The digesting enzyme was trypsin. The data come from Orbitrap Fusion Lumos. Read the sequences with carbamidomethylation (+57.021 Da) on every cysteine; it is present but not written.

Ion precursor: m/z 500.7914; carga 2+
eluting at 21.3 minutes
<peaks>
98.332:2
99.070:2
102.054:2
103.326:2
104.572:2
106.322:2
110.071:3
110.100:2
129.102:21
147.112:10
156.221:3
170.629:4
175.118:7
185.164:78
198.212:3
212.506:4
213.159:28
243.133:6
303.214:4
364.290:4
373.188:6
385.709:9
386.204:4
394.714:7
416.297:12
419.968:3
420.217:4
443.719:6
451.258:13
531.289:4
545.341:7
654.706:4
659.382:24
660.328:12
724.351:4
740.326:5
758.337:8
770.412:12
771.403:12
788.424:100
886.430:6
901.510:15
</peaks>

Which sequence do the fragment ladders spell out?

Since the precursor at m/z 500.7914 has charge 2+, its neutral mass is 999.568 Da.

y ladder, read from the C-terminal end, beginning with water plus a proton (19.018):
y1 147.112: +128.094 = K
y2 303.214: +156.102 = R
y3 416.297: +113.083 = L/I
y4 545.341: +129.044 = E
y5 659.382: +114.041 = N
y6 788.424: +129.042 = E
y7 901.510: +113.086 = L/I
The whole peptide (MH+) lies 99.07 above the last y ion, matching V

VIENEIRK is the matched peptide, and its calculated mass is 999.571 Da. The ladders do not distinguish L from I.

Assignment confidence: 0.99
Assignments: 102.054 [Imm-E], 129.102 [y1-H2O+], 147.112 [y1+], 185.164 [a2+], 213.159 [b2+], 243.133 [internal-IE], 303.214 [y2+], 385.709 [y6-H2O++], 386.204 [y6-NH3++], 394.714 [y6++], 416.297 [y3+], 451.258 [y7++], 545.341 [y4+], 659.382 [y5+], 770.412 [y6-H2O+], 771.403 [y6-NH3+], 788.424 [y6+], 901.510 [y7+]